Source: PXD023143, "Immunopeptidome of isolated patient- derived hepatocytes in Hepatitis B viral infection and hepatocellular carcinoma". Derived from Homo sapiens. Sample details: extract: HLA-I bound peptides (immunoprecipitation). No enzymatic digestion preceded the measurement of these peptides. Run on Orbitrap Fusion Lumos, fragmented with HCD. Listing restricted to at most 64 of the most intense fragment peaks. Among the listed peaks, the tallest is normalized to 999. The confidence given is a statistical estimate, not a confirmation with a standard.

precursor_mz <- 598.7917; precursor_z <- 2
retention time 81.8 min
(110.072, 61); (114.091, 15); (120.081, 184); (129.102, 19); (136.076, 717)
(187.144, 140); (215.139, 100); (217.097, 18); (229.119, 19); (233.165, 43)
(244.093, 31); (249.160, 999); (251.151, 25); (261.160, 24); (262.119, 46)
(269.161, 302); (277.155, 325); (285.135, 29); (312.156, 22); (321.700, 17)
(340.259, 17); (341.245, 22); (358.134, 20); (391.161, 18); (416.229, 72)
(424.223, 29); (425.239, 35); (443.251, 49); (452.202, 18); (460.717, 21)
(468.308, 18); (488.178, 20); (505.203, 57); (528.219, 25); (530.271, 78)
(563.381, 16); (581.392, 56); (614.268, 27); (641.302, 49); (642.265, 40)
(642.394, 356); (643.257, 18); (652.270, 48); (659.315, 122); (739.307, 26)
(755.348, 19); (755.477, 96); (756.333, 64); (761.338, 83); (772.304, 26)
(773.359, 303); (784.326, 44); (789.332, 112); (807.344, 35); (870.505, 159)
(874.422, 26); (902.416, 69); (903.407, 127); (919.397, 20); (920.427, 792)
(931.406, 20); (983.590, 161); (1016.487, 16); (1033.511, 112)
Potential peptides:
* YLFNENFHL, probability 99%
Calculated mass: 1195.5662 Da
Precursor error: +2.2 ppm
Intensity explained: 72%
From protein: Cytochrome P450 2E1 (CYP2E1, P05181)
Protein positions: 201-209
Protein's organism: Homo sapiens
Measured neutral mass: 1195.569 Da
Stretches of unproven order: H8-L9
Annotated peaks:
(110.072, 61) <immonium H>; (114.091, 15) <y1-H2O>; (120.081, 184) <immonium F>; (129.102, 19) <unassigned>; (136.076, 717) <immonium Y>
(187.144, 140) <unassigned>; (215.139, 100) <unassigned>; (217.097, 18) <unassigned>; (229.119, 19) <unassigned>; (233.165, 43) <LF-CO internal>
(244.093, 31) <NE internal>; (249.160, 999) <a2>; (251.151, 25) <y2-H2O>; (261.160, 24) <LF internal>; (262.119, 46) <FN internal>
(269.161, 302) <y2>; (277.155, 325) <b2>; (285.135, 29) <FH internal>; (312.156, 22) <unassigned>; (321.700, 17) <unassigned>
(340.259, 17) <unassigned>; (341.245, 22) <unassigned>; (358.134, 20) <NEN internal>; (391.161, 18) <FNE internal>; (416.229, 72) <y3>
(424.223, 29) <b3>; (425.239, 35) <unassigned>; (443.251, 49) <unassigned>; (452.202, 18) <y7-NH3^2>; (460.717, 21) <y7^2>
(468.308, 18) <unassigned>; (488.178, 20) <unassigned>; (505.203, 57) <FNEN internal>; (528.219, 25) <ENFH internal>; (530.271, 78) <y4>
(563.381, 16) <unassigned>; (581.392, 56) <unassigned>; (614.268, 27) <unassigned>; (641.302, 49) <y5-H2O>; (642.265, 40) <unassigned>
(642.394, 356) <unassigned>; (643.257, 18) <unassigned>; (652.270, 48) <unassigned>; (659.315, 122) <y5>; (739.307, 26) <unassigned>
(755.348, 19) <y6-H2O>; (755.477, 96) <unassigned>; (756.333, 64) <y6-NH3>; (761.338, 83) <unassigned>; (772.304, 26) <unassigned>
(773.359, 303) <y6>; (784.326, 44) <unassigned>; (789.332, 112) <unassigned>; (807.344, 35) <unassigned>; (870.505, 159) <unassigned>
(874.422, 26) <unassigned>; (902.416, 69) <y7-H2O>; (903.407, 127) <y7-NH3>; (919.397, 20) <unassigned>; (920.427, 792) <y7>
(931.406, 20) <unassigned>; (983.590, 161) <unassigned>; (1016.487, 16) <y8-NH3>; (1033.511, 112) <y8>